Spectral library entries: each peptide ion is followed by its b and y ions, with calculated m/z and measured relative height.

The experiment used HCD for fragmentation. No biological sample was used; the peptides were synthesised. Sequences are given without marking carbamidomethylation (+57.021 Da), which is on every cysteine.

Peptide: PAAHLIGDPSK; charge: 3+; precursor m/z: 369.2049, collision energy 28
#1 147.11 : 1766 "y(1)"
#2 166.10 : 27 "y(3)++"
#3 169.10 : 333 "b(2)"
#4 189.10 : 796 "b(4)++"
#5 234.14 : 2007 "y(2)"
#6 240.13 : 322 "b(3)"
#7 245.64 : 1228 "b(5)++"
#8 302.18 : 469 "b(6)++"
#9 308.67 : 125 "y(6)++"
#10 330.70 : 343 "b(7)++"
#11 331.20 : 9999 "y(3)"
#12 377.19 : 5048 "b(4)"
#13 388.21 : 3916 "b(8)++"
#14 433.74 : 649 "y(8)++"
#15 436.73 : 43 "b(9)++"
#16 446.22 : 213 "y(4)"
#17 469.26 : 270 "y(9)++"
#18 480.25 : 143 "b(10)++"
#19 490.28 : 3488 "b(5)"
#20 503.25 : 3200 "y(5)"
#21 504.78 : 682 "y(10)++"
#22 603.36 : 192 "b(6)"
#23 616.33 : 2369 "y(6)"
#24 660.38 : 197 "b(7)"
#25 729.41 : 748 "y(7)"
#26 775.41 : 1159 "b(8)"
#27 866.47 : 27 "y(8)"

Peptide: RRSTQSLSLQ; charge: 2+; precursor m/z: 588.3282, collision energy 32
#1 147.08 : 9999 "y(1)"
#2 260.16 : 2983 "y(2)"
#3 313.21 : 534 "b(2)"
#4 315.18 : 346 "b(5)++"
#5 347.19 : 451 "y(3)"
#6 358.69 : 1612 "b(6)++"
#7 415.24 : 1730 "b(7)++"
#8 458.75 : 7421 "b(8)++"
#9 460.28 : 148 "y(4)"
#10 501.29 : 6679 "b(4)"
#11 515.29 : 5600 "b(9)++"
#12 629.35 : 234 "b(5)"
#13 829.46 : 612 "b(7)"
#14 916.50 : 455 "b(8)"
#15 1019.55 : 293 "y(9)"
#16 1029.58 : 526 "b(9)"

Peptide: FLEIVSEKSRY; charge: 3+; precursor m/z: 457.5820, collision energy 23
#1 261.16 : 1020 "b(2)"
#2 277.16 : 23 "y(4)++"
#3 385.20 : 221 "y(6)++"
#4 390.20 : 150 "b(3)"
#5 425.21 : 108 "y(3)"
#6 434.73 : 491 "y(7)++"
#7 491.27 : 907 "y(8)++"
#8 503.29 : 27 "b(4)"
#9 553.31 : 104 "y(4)"
#10 555.79 : 9999 "y(9)++"
#11 612.34 : 3396 "y(10)++"
#12 682.35 : 76 "y(5)"
#13 769.38 : 386 "y(6)"
#14 868.45 : 225 "y(7)"
#15 981.54 : 39 "y(8)"

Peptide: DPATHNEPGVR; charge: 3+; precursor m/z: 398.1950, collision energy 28
#1 175.12 : 2773 "y(1)"
#2 213.09 : 1517 "b(2)"
#3 214.63 : 2654 "y(4)++"
#4 331.21 : 1680 "y(3)"
#5 404.71 : 5283 "y(7)++"
#6 428.26 : 9999 "y(4)"
#7 455.23 : 2507 "y(8)++"
#8 490.75 : 4985 "y(9)++"
#9 539.28 : 1673 "y(10)++"
#10 557.30 : 1311 "y(5)"
#11 671.35 : 2920 "y(6)"

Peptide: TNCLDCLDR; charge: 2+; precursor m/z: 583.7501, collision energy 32
#1 175.12 : 2575 "y(1)"
#2 216.10 : 4108 "b(2)"
#3 290.15 : 1504 "y(2)"
#4 376.13 : 1924 "b(3)"
#5 396.19 : 160 "y(6)++"
#6 403.23 : 947 "y(3)"
#7 476.20 : 1081 "y(7)++"
#8 489.21 : 78 "b(4)"
#9 533.23 : 279 "y(8)++"
#10 563.26 : 4665 "y(4)"
#11 604.24 : 197 "b(5)"
#12 678.29 : 9999 "y(5)"
#13 791.37 : 6093 "y(6)"
#14 951.40 : 8256 "y(7)"
#15 1065.45 : 444 "y(8)"

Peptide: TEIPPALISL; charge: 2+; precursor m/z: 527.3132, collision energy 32
#1 132.10 : 6323 "y(1)"
#2 219.13 : 9999 "y(2)"
#3 231.10 : 5117 "b(2)"
#4 609.32 : 3283 "b(6)"
#5 710.44 : 3479 "y(7)"
#6 722.41 : 8534 "b(7)"
#7 835.49 : 2365 "b(8)"

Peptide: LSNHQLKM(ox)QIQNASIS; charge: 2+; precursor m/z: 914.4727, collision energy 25
#1 491.25 : 570 "y(5)"
#2 580.28 : 1304 "b(5)"
#3 619.30 : 597 "y(6)"
#4 693.37 : 2106 "b(6)"
#5 726.37 : 1968 "b(12)++"
#6 761.89 : 6669 "b(13)++"
#7 805.41 : 5976 "b(14)++"
#8 821.46 : 1352 "b(7)"
#9 861.95 : 9999 "b(15)++"
#10 1135.58 : 435 "y(10)"
#11 1209.64 : 1543 "b(10)"

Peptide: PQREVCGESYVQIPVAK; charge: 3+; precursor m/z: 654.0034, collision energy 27
#1 147.11 : 2895 "y(1)"
#2 159.11 : 3408 "y(3)++"
#3 218.15 : 2280 "y(2)"
#4 226.12 : 1310 "b(2)"
#5 377.74 : 1846 "y(7)++"
#6 414.27 : 9999 "y(4)"
#7 478.72 : 2888 "b(8)++"
#8 522.23 : 4299 "b(9)++"
#9 527.36 : 3725 "y(5)"
#10 603.76 : 1782 "b(10)++"
#11 610.33 : 2614 "b(5)"
#12 653.30 : 1402 "b(11)++"
#13 655.41 : 6801 "y(6)"
#14 717.33 : 1692 "b(12)++"
#15 754.48 : 7890 "y(7)"
#16 770.36 : 1756 "b(6)"
#17 827.38 : 1490 "b(7)"
#18 917.55 : 2895 "y(8)"
#19 956.43 : 3581 "b(8)"
#20 1004.58 : 2221 "y(9)"
#21 1043.46 : 2812 "b(9)"
#22 1206.52 : 2051 "b(10)"

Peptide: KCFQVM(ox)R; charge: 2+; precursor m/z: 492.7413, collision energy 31
#1 175.12 : 6921 "y(1)"
#2 289.13 : 2281 "b(2)"
#3 428.69 : 2389 "y(6)++"
#4 549.28 : 2805 "y(4)"
#5 696.35 : 8274 "y(5)"
#6 810.36 : 1064 "b(6)"
#7 856.38 : 9999 "y(6)"

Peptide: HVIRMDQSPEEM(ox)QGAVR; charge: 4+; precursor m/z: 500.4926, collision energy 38
#1 175.12 : 9999 "y(1)"
#2 237.13 : 4216 "b(2)"
#3 274.19 : 1140 "y(2)"
#4 345.22 : 2629 "y(3)"
#5 376.70 : 2167 "b(6)++"
#6 402.25 : 8529 "y(4)"
#7 440.73 : 2712 "b(7)++"
#8 484.24 : 6738 "b(8)++"
#9 530.30 : 4304 "y(5)"
#10 597.29 : 2751 "b(10)++"
#11 661.81 : 887 "b(11)++"
#12 880.45 : 1234 "b(7)"